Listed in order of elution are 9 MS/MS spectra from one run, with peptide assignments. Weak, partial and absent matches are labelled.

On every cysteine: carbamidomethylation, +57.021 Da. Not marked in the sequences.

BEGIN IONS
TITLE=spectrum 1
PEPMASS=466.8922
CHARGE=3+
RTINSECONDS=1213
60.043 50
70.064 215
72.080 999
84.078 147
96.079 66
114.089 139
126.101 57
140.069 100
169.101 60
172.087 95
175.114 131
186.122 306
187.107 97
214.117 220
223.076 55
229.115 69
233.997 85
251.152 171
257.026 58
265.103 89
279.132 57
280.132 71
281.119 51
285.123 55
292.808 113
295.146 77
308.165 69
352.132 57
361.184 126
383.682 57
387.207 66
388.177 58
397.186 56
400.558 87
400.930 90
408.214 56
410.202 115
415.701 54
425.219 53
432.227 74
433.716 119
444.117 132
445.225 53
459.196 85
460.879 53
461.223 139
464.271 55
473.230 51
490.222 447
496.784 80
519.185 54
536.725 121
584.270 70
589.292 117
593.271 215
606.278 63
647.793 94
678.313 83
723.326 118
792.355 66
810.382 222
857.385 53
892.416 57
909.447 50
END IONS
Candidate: NVIHGSDSVES(+27.99)AR, probability 0.40 or something else, probability 0.60
Observed mass: 1397.655 Da
Ions assigned: [(72.080, "imm. V"), (172.087, "y3-H2O++"), (186.122, "a2+"), (187.107, "internal-SV"), (214.117, "b2+"), (229.115, "internal-VE"), (295.146, "y5++"), (361.184, "y3+"), (459.196, "y9-H2O++"), (460.879, "precursor-H2O+++"), (461.223, "precursor-NH3+++"), (464.271, "b4+"), (490.222, "y4+"), (584.270, "y11-H2O++"), (589.292, "y5+"), (593.271, "y11++"), (792.355, "b8-H2O+"), (810.382, "b8+"), (892.416, "b9-NH3+"), (909.447, "b9+")]

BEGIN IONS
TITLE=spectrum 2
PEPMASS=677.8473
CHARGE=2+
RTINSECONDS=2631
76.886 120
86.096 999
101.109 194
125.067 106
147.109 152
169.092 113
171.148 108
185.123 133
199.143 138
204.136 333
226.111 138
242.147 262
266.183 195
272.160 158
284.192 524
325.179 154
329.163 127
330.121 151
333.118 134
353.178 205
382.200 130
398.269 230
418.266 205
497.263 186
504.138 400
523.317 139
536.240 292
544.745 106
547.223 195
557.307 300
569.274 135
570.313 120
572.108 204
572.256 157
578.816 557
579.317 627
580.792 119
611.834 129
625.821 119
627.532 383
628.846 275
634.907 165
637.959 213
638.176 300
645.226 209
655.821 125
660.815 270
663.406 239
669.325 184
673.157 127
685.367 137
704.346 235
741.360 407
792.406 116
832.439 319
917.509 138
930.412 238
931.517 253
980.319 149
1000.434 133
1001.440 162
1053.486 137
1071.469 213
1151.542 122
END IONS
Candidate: no confident match
Observed mass: 1353.680 Da

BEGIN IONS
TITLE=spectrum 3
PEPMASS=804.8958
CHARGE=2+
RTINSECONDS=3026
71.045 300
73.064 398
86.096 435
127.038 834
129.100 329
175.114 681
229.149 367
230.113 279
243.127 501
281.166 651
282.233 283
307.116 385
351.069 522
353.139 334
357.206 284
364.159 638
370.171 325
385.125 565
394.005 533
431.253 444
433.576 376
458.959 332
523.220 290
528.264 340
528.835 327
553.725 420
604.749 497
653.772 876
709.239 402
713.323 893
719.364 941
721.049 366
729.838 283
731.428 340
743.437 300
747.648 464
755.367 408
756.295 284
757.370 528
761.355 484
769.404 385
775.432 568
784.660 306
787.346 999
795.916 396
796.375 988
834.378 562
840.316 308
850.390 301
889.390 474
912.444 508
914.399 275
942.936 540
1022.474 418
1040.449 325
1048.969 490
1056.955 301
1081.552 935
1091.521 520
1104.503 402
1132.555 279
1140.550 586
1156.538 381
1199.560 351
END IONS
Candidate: GNPTVEVDVGLSNGTK plus a sodium ion in place of a proton (+21.982 Da), site not determined, probability 0.40 or something else, probability 0.60
Observed mass: 1607.777 Da
Ions assigned: [(86.096, "imm. L/I"), (353.139, "b4-NH3+"), (370.171, "b4+"), (719.364, "y14++"), (775.432, "y8+"), (796.375, "precursor-NH3++"), (1140.550, "y11+")]

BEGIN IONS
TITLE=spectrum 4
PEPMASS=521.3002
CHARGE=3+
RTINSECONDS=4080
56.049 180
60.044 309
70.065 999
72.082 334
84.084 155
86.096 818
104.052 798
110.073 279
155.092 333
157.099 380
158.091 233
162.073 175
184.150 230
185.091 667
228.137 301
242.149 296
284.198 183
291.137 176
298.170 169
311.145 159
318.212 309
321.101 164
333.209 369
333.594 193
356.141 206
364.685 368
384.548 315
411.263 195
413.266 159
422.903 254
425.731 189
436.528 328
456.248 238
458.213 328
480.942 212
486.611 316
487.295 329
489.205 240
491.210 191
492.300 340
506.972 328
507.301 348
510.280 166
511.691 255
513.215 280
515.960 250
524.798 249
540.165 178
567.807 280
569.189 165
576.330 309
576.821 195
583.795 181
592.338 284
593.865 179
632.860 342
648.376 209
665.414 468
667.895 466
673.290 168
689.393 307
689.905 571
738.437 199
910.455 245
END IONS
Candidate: SPLLLQMNPIHKK(+43.01), probability 0.80 or SPLLLQMNPIHK(+43.01)K, probability 0.10
Positional isomers that this scan does not fully resolve.
Observed mass: 1560.879 Da
Ions assigned (top candidate): [(60.044, "a1+"), (70.065, "imm. P"), (86.096, "imm. L/I"), (104.052, "imm. M"), (110.073, "imm. H"), (157.099, "a2+"), (185.091, "b2+"), (228.137, "y3++"), (298.170, "b3+"), (318.212, "y2+"), (333.209, "y5++"), (411.263, "b4+"), (567.807, "y9-NH3++"), (576.330, "y9++"), (632.860, "y10++"), (648.376, "y5-NH3+"), (665.414, "y5+"), (689.393, "y11++")]

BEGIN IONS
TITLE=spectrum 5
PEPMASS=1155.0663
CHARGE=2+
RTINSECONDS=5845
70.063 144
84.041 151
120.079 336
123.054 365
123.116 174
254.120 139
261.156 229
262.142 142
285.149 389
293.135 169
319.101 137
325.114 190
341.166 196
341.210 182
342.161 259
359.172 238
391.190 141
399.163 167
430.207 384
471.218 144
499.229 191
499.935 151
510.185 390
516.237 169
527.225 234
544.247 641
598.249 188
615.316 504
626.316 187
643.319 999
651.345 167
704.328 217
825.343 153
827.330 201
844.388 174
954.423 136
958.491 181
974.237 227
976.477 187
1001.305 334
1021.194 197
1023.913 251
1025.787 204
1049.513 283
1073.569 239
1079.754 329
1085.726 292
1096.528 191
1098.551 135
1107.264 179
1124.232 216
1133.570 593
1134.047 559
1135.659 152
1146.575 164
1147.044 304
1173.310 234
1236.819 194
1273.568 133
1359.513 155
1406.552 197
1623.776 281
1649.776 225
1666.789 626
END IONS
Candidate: NPFGQVPAFEDGDLK(+43.01)LFESR, probability 0.25 or something else, probability 0.75
Observed mass: 2308.118 Da
Ions assigned: [(70.063, "imm. P"), (120.079, "imm. F"), (341.166, "b3-H2O+"), (359.172, "b3+"), (391.190, "y3+"), (399.163, "b4-NH3+"), (430.207, "internal-PFGQ"), (527.225, "b5-NH3+"), (544.247, "b5+"), (643.319, "b6+"), (651.345, "y5+"), (958.491, "b9+"), (1049.513, "y18++"), (1649.776, "y14-NH3+"), (1666.789, "y14+")]

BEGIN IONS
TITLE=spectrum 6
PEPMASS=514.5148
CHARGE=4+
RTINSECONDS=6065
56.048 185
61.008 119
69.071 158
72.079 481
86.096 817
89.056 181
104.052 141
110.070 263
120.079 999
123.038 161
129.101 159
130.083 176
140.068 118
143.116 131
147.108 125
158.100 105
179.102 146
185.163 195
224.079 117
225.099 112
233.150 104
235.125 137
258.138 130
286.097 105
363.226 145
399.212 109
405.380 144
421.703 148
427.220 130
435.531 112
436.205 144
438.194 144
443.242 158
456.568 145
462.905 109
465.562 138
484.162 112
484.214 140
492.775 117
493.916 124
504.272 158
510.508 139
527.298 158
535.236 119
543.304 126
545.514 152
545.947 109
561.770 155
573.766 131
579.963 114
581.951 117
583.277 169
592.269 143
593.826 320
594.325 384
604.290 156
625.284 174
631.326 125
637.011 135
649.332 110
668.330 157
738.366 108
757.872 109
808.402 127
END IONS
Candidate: FGIVEGLMTTVHSITATQK plus a sodium ion in place of a proton (+21.982 Da), site not determined, probability 0.35 or something else, probability 0.65
Observed mass: 2054.030 Da
Ions assigned: [(72.079, "imm. V"), (86.096, "imm. L/I"), (104.052, "imm. M"), (110.070, "imm. H"), (120.079, "imm. F"), (129.101, "y1-H2O+"), (443.242, "y8++"), (492.775, "y9++"), (543.304, "y10++"), (579.963, "y16+++"), (593.826, "y11++"), (594.325, "y11++ M+1"), (625.284, "b6+"), (738.366, "b7+")]

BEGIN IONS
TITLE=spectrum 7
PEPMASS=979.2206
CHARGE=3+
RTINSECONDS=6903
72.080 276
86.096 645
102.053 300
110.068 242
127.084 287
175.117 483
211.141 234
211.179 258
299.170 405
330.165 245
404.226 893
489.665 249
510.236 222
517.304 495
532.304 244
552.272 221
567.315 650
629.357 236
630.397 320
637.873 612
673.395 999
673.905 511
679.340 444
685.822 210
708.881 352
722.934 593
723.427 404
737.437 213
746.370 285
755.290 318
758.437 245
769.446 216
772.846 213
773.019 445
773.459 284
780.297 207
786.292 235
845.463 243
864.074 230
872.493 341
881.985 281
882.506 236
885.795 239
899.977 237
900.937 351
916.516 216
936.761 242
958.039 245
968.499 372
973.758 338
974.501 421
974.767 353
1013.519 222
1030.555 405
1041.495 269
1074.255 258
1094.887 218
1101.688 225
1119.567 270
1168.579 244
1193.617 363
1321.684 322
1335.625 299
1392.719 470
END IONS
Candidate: VLPSIIHETLK(+43.01)AVVAQYNASQLITQR, probability 0.25 or (+43.01)-VLPSIIHETLKAVVAQYNASQLITQR, probability 0.10 or something else, probability 0.65
Positional isomers that this scan does not fully resolve.
Observed mass: 2934.640 Da
Ions assigned (top candidate): [(72.080, "imm. V"), (86.096, "imm. L/I"), (110.068, "imm. H"), (175.117, "y1+"), (299.170, "internal-VAQ"), (404.226, "y3+"), (517.304, "y4+"), (629.357, "b11-NH3++"), (630.397, "y5+"), (637.873, "b11++"), (673.395, "b12++"), (722.934, "b13++"), (916.516, "y8+"), (1013.519, "y9-NH3+"), (1030.555, "y9+"), (1193.617, "y10+"), (1321.684, "y11+"), (1392.719, "y12+")]

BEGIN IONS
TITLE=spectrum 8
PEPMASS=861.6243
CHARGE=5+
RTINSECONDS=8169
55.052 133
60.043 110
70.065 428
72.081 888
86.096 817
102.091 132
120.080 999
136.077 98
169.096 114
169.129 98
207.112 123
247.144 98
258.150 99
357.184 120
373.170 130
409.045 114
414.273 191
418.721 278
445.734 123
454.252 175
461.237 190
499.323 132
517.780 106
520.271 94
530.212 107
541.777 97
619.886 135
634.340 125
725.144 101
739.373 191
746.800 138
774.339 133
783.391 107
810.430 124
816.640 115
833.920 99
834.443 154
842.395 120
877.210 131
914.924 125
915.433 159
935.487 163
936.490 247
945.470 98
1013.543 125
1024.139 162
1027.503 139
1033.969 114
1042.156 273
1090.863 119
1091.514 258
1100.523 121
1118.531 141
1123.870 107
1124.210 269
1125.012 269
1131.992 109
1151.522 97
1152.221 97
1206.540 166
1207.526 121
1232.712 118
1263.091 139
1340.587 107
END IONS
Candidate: AAIRDPDPVVFLENELLYGESFPVSAEALDSSFCLPIGK plus a potassium ion in place of a proton (+37.956 Da), site not determined, probability 0.40 or something else, probability 0.60
Observed mass: 4303.085 Da
Ions assigned: [(60.043, "imm. S"), (70.065, "imm. P"), (72.081, "imm. V"), (86.096, "imm. L/I"), (120.080, "imm. F"), (136.077, "imm. Y"), (247.144, "internal-VF"), (414.273, "y4+"), (418.721, "b8++"), (517.780, "b10++"), (739.373, "b7+"), (833.920, "b15++"), (834.443, "y7+"), (914.924, "y17++"), (915.433, "y17++ M+1"), (935.487, "b9+"), (1125.012, "y21++"), (1206.540, "y22++"), (1263.091, "y23++")]

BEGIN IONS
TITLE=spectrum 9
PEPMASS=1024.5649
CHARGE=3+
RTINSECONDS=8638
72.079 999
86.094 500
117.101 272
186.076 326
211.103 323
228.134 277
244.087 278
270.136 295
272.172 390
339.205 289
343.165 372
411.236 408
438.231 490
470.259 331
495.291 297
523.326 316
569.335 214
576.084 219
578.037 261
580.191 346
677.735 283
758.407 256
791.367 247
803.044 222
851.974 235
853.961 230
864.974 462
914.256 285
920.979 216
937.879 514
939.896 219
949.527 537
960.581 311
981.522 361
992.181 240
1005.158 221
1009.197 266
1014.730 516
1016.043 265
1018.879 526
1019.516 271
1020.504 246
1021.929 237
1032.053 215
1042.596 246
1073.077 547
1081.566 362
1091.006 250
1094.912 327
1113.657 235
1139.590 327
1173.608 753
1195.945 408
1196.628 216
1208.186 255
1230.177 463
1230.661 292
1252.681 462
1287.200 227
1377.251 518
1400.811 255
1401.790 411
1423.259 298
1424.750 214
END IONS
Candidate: VQDLLLLDVTPLSLGIETAGGVMTVLIPR + a calcium ion in place of two protons (+37.947 Da) (site open), probability 0.20 or VQDLLLLDVTPLSLGLETAGGVMTVLIPR + a calcium ion in place of two protons (+37.947 Da) (site open), probability 0.20 or something else, probability 0.60
Leucine and isoleucine cannot be told apart here.
Observed mass: 3070.673 Da
Ions assigned (top candidate): [(72.079, "imm. V"), (86.094, "imm. L/I"), (228.134, "b2+"), (272.172, "y2+"), (343.165, "b3+"), (438.231, "b4-H2O+"), (470.259, "internal-QDLL"), (569.335, "b5+"), (981.522, "y19++"), (1018.879, "precursor-NH3+++"), (1032.053, "y20++"), (1042.596, "y10+"), (1073.077, "y21-NH3++"), (1081.566, "y21++"), (1113.657, "y11+")]

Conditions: Taxonomy: Morus alba. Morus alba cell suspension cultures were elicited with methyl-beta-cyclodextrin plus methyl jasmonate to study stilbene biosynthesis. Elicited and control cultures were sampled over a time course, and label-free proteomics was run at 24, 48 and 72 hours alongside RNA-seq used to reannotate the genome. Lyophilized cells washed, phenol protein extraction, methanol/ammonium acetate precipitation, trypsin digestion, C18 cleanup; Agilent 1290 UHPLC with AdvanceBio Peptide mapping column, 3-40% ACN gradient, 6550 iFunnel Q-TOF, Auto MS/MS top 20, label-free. Sample conditions: material: suspension culture cells; extract: total protein, phenol extraction, tryptic digest. Protein cleavage by trypsin. Acquired on 6550 iFunnel Q-TOF LC/MS with CID.